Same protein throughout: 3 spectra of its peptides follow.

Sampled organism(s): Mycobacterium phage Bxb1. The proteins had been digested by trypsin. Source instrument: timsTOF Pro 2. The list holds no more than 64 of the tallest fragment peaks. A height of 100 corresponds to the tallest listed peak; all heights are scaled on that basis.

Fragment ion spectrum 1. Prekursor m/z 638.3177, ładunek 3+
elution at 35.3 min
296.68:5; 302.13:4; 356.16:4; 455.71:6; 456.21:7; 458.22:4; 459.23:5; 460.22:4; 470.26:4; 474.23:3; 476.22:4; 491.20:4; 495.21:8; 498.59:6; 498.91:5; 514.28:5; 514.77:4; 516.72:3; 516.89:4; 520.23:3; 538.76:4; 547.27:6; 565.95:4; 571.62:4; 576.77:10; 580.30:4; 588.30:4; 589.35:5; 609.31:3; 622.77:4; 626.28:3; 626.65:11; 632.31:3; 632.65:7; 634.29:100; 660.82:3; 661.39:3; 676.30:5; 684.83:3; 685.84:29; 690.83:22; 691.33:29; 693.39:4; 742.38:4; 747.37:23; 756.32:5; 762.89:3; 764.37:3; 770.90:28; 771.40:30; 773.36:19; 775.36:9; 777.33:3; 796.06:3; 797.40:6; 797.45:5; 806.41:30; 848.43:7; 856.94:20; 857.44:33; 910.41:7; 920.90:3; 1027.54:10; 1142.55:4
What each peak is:
  589.35 y5
  797.45 y7
  1027.54 y9
  514.28 y9^2
  685.84 y12^2
  742.38 y13^2
  770.90 y14^2
  806.41 y15^2
  856.94 y16^2
  302.13 b3
  771.40 b8
  797.40 y15-H2O^2
  848.43 y16-NH3^2
  632.31 prec-H2O^3
  632.65 prec-NH3^3
  857.44 y16^2+i
Peptide: AETAGIDLDTEHALELSK - confident, 99%

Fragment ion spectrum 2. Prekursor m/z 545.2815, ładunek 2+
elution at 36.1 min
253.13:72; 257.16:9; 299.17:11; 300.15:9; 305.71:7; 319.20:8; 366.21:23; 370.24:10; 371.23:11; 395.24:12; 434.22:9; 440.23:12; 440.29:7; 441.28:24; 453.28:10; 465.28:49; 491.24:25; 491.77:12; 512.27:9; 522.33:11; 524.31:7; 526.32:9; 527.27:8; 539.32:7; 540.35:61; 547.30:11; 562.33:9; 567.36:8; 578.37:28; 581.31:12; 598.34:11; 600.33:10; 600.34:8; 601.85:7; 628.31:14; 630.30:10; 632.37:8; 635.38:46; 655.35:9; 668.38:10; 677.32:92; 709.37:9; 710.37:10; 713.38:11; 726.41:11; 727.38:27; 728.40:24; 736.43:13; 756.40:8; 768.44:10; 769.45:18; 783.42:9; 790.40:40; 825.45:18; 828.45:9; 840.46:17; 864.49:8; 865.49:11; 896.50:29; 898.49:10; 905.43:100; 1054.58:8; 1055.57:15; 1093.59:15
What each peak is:
  319.20 y3
  434.22 y4
  491.24 y5
  677.32 y6
  790.40 y7
  905.43 y8
  300.15 b3
  581.31 b5-H2O
Peptide: ALDLWGDATK - confident, 99%

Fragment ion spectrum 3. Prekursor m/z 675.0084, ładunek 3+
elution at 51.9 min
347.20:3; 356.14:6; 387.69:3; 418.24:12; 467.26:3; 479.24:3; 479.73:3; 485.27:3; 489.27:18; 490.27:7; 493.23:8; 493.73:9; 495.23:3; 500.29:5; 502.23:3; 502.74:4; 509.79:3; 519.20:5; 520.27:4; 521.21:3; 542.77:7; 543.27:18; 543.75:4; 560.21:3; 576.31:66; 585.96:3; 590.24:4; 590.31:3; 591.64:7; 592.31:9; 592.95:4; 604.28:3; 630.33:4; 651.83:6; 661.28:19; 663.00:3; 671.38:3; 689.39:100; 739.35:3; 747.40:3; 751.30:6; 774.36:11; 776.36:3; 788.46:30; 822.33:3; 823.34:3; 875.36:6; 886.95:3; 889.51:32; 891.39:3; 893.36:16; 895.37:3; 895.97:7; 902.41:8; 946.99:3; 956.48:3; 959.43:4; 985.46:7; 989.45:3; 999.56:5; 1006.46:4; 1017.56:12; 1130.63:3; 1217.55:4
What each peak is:
  347.20 y3
  418.24 y4
  489.27 y5
  576.31 y6
  689.39 y7
  788.46 y8
  889.51 y9
  1017.56 y10
  1130.63 y11
  895.97 y17^2
  751.30 b6
  822.33 b7
  893.36 b8
  1006.46 b9
  671.38 y7-H2O
  999.56 y10-H2O
  500.29 y10-H2O^2
  886.95 y17-H2O^2
  875.36 b8-H2O
  1217.55 b11-H2O
  356.14 PEE internal
  590.24 PEEYA internal
  661.28 PEEYAA internal
Peptide: MTPEEYAALQTVISAATAR - confident, 99%

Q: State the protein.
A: Capsid maturation protease (12, Q9B0A9).

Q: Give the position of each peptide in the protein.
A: MTPEEYAALQTVISAATAR (1-19), AETAGIDLDTEHALELSK (173-190), ALDLWGDATK (234-243).

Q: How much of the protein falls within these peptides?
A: 16% of the sequence (47 out of 294 residues).